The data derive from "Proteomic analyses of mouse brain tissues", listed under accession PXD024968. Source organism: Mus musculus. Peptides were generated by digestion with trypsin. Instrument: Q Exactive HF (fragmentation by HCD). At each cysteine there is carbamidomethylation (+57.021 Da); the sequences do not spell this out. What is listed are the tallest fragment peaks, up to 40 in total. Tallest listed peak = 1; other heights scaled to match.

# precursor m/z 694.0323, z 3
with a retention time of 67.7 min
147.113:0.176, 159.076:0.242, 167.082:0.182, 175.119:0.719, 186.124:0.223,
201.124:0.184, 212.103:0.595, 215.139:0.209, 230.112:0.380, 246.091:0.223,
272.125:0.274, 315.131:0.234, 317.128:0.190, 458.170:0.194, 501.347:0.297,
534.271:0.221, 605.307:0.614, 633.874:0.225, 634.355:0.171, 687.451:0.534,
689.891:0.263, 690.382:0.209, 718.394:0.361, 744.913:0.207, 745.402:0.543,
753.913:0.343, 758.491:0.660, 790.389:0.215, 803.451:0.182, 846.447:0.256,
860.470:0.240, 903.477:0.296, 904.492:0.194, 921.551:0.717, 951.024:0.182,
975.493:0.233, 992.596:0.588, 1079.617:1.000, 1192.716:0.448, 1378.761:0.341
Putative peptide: ASAMNVQGELSAYASVVVKR
Probability correct: 99%
Alternatives: n/a
Mods: none | Calculated mass: 2079.0783 Da | Backbone bonds with an ion: 14 of 19 | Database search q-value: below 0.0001 | From protein: Myomesin-1 (Myom1, Q62234) | Residues: 333-352 | Species: Mus musculus | Precursor neutral mass: 2079.075 Da | Order not fixed by the main ion series: A1-S2, G8-E9, S15-V16, V17-K19
Ions assigned:
  1079.617 y(10)
  175.119 y(1)
  921.551 y(8)
  758.491 y(7)
  212.103 b(3)-18
  992.596 y(9)
  745.402 y(14)-17^2
  687.451 y(6)
  1192.716 y(11)
  230.112 b(3)
  753.913 y(14)^2
  1378.761 y(13)
  501.347 y(4)
  689.891 y(13)^2
  159.076 b(2)
  860.470 y(16)^2
  315.131 internal-QGE
  246.091 internal-MN
  744.913 y(14)-18^2
  458.170 b(5)-17
  317.128 internal-AMN
  201.124 internal-LS
  803.451 y(15)^2